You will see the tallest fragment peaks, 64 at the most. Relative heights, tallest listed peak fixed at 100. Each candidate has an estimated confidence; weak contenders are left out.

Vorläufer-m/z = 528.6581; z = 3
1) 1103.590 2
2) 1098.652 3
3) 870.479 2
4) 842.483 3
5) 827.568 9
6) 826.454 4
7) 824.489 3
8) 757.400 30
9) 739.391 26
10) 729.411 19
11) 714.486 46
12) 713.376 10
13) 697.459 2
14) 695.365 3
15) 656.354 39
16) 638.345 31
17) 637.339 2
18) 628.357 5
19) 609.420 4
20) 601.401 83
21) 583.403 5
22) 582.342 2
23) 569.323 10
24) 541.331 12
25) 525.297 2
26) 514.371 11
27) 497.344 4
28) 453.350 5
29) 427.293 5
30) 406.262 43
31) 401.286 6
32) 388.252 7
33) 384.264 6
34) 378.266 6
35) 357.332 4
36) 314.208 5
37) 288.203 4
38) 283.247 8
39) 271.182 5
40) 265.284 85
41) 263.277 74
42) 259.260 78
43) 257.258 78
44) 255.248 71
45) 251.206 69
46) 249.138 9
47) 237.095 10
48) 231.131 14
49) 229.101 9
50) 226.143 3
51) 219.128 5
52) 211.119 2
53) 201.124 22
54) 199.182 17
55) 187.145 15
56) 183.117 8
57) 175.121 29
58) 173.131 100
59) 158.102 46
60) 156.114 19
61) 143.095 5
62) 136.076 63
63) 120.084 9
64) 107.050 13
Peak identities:
- y5, 601.401
- imm. Y, 136.076
- y6, 714.486
- b1, 406.262
- b3, 656.354
- b3-H2O, 638.345
- b4, 757.400
- y1, 175.121
- b4-H2O, 739.391
- a4, 729.411
- a2, 541.331
- y4, 514.371
- b2, 569.323
- y7, 827.568
- y3-NH3, 384.264
- y3, 401.286
- a1, 378.266
- int(LISL), 427.293
- a3, 628.357
- int(LIS), 314.208
- y2, 288.203
- y4-NH3, 497.344
- y6-NH3, 697.459
- b5, 870.479
Proposed peptides:
1. [TMTpro]-TYSTLISLLLR 0.99
Modifications: a TMTpro tag on the N-terminus | Molecular formula: C67[13C]7H127N15[15N]2O20 | Precursor mass error: -5.9 ppm | Backbone bonds with an ion: 10 of 10 | Source protein: Leucine-rich PPR motif-containing protein, mitochondrial (Lrpprc, G3GV47) | Residues: 1068-1078 | Measured neutral mass: 1582.952 Da | Order taken from the database: none

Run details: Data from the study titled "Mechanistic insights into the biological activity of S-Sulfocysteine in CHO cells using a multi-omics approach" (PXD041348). The sample material stems from Cricetulus griseus. The sample: run type: fraction series; strain: CHO-K1 GS; material: cells; extract: tryptic peptides, high pH reversed-phase fraction; fraction: fraction 4. Proteins were cut into peptides with trypsin. These spectra were measured on timsTOF Pro.